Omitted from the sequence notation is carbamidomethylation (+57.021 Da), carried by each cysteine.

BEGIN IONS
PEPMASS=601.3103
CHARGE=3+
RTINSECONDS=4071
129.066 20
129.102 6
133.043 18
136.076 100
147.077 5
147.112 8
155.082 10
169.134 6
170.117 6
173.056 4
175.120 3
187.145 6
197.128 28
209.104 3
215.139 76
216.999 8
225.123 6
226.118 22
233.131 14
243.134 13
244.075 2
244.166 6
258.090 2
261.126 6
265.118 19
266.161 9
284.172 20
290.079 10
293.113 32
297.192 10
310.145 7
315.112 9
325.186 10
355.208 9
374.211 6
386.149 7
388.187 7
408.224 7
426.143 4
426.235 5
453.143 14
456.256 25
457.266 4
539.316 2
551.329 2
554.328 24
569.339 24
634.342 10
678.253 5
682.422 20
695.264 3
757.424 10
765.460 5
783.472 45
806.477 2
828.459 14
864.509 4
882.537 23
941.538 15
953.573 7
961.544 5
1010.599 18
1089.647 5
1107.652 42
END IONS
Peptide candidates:
- EIYECPGAVTLLTAHK	99%
Monoisotopic mass: 1800.9080 Da | Precursor error: +0.6 ppm | Share of listed intensity explained: 79% | Cleavages seen: 13 of 15 | Taxon: Streptococcus mutans | Precursor neutral mass: 1800.909 Da | Order not fixed by the main ion series: E1-I2, Y3-E4
Annotated peaks:
129.066 GA internal
129.102 y1-H2O
133.043 imm(C(cam))
136.076 imm(Y)
147.112 y1
155.082 PG internal
209.104 AH internal
215.139 a2
225.123 b2-H2O
226.118 PGA internal
243.134 b2
258.090 CP internal
265.118 YE-CO internal
266.161 y2-H2O
284.172 y2
290.079 EC internal
293.113 YE internal
315.112 CPG internal
325.186 PGAV internal
355.208 y3
386.149 CPGA internal
388.187 b3-H2O
426.235 PGAVT internal
453.143 YEC internal
456.256 y4
539.316 PGAVTL internal
551.329 y5-H2O
554.328 y11²⁺
569.339 y5
634.342 y12²⁺
682.422 y6
695.264 b5
765.460 y7-H2O
783.472 y7
882.537 y8
953.573 y9
1010.599 y10
1089.647 y11-H2O
1107.652 y11

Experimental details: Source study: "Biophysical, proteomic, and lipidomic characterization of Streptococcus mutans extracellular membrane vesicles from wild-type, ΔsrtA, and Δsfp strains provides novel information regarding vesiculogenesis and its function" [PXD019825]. The sample material stems from Streptococcus mutans serotype C. Sample conditions: material: cytoplasmic membrane; medium: Terleckyj defined medium; genotype: sfp deletion. Proteins were proteolysed with trypsin. The mass spectrometer was Q Exactive HF.